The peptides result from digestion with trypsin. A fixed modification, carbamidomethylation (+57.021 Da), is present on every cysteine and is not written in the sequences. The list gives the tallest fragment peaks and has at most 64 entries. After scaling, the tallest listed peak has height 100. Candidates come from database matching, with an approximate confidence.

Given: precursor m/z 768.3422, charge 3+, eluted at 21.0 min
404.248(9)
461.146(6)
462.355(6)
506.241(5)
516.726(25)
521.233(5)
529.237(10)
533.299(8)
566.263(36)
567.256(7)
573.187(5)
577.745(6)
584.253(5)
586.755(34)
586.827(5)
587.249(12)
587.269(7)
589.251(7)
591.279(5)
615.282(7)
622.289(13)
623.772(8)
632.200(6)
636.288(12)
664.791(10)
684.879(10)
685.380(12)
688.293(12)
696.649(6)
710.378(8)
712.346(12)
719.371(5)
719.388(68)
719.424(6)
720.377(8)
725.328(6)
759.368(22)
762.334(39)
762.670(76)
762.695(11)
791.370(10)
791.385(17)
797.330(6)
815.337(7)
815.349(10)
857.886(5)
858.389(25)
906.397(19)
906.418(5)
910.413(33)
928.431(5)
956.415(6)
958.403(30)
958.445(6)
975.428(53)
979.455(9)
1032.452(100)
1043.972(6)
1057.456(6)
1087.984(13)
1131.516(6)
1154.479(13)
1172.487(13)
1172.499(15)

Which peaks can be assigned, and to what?
y3 +EKK 404.248
y4 +E 533.299
y6 +EE 791.385
y7 +D 906.397
y8 +S[Dehydrated] 975.428
y9 +G 1032.452
y9 2+ 516.726
y10 +V 1131.516
y10 2+ 566.263
y11 2+ +D 623.772
y12 2+ +E 688.293
y15 2+ +PEI 857.886
y17 2+ +DK 979.455
y18 2+ +E 1043.972
y19 3+ +S 725.328
b4 461.146
b5 +K 589.251
b7 +PE 815.337
b8 +I 928.431
b9 +E 1057.456
b9 2+ 529.237
b10 +D 1172.499
b10 2+ 586.755
b11 2+ +V 636.288
b12 2+ +G 664.791
y8-NH3 958.403
b7-H2O 797.330
b8-H2O 910.413
b10-H2O 1154.479
b10-H2O 2+ 577.745
parent-H2O 3+ 762.334
parent-NH3 3+ 762.670
int. PEIED 584.253

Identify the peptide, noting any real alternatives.
ESEDKPEIEDVGS[Dehydrated]DEEEEKK (prob. 85%) / another sequence or form (prob. 15%)